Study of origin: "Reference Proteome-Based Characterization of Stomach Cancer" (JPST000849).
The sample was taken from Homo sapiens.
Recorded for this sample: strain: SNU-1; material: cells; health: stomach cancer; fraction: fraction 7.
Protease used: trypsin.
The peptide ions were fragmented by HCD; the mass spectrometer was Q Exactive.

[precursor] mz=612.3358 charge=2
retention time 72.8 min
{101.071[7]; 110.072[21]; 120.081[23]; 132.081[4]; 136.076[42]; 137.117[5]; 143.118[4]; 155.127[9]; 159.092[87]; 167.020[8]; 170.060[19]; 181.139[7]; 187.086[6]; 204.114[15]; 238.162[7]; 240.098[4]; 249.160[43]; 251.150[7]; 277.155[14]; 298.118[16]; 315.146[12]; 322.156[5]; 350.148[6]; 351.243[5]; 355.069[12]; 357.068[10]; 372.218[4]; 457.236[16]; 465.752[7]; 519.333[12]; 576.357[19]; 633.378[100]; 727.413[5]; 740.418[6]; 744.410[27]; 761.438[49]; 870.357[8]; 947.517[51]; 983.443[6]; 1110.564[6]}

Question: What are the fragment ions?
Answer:
101.07	immonium Q
136.08	immonium Y
159.09	immonium W
181.14	y1
238.16	y2
249.16	a2
277.16	b2
315.15	int(WQ)
322.16	int(YW-CO)
350.15	int(YW)
351.24	y3
465.75	y9-NH3++
519.33	y5
576.36	y6
633.38	y7
744.41	y8-NH3
761.44	y8
947.52	y9

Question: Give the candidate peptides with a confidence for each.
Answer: LYWQGGPALGR(+6.02) - very strong

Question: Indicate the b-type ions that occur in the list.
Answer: b2.

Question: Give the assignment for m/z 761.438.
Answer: The ion y8 gives the peak at m/z 761.438; it corresponds to the last 8 residues (QGGPALGR), charge 1+.

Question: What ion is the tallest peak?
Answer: m/z 633.378 = y7; the last 7 residues (GGPALGR), charge 1+.